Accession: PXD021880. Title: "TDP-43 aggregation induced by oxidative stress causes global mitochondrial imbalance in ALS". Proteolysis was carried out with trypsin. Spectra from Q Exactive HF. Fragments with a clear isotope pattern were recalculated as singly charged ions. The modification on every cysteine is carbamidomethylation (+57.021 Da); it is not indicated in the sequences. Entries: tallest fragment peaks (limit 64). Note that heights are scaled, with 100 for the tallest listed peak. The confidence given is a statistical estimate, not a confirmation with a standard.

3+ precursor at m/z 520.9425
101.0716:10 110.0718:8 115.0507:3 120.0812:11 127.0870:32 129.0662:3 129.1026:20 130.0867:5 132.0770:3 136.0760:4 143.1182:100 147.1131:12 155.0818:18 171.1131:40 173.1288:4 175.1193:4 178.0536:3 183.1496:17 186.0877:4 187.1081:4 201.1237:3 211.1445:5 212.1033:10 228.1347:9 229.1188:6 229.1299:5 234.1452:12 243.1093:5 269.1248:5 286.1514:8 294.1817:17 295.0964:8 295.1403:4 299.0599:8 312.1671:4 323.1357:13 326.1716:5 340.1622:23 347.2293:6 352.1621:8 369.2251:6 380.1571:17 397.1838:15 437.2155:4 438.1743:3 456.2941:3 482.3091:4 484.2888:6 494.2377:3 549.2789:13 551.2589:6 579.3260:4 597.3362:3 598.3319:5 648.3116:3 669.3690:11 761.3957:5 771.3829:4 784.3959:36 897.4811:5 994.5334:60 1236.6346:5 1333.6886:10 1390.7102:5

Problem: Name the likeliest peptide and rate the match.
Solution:
#1 GLGPGGQPIDANHLSK [confident, 99%]

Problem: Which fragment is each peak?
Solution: 147.1131 -> y1 | 234.1452 -> y2 | 347.2293 -> y3 | 484.2888 -> y4 | 598.3319 -> y5 | 669.3690 -> y6 | 784.3959 -> y7 | 897.4811 -> y8 | 994.5334 -> y9 | 1236.6346 -> y12 | 1333.6886 -> y13 | 1390.7102 -> y14 | 171.1131 -> b2 | 228.1347 -> b3 | 129.1026 -> y1-H2O | 130.0867 -> y1-NH3 | 549.2789 -> b7-H2O | 143.1182 -> a2 | 115.0507 -> int(GG) | 127.0870 -> int(GP-CO) | 155.0818 -> int(GP) | 173.1288 -> int(LS-CO) | 183.1496 -> int(PI-CO) | 186.0877 -> int(GQ) | 201.1237 -> int(LS) | 211.1445 -> int(PI) | 212.1033 -> int(GPG) | 229.1188 -> int(ID) | 243.1093 -> int(GGQ) | 269.1248 -> int(GPGG) | 326.1716 -> int(PID) | 340.1622 -> int(PGGQ) | 437.2155 -> int(PGGQP) | 438.1743 -> int(DANH) | 648.3116 -> int(PIDANH) | 101.0716 -> immonium Q | 110.0718 -> immonium H

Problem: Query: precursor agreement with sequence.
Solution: theoretical_mz=520.9425; error=0.0 ppm.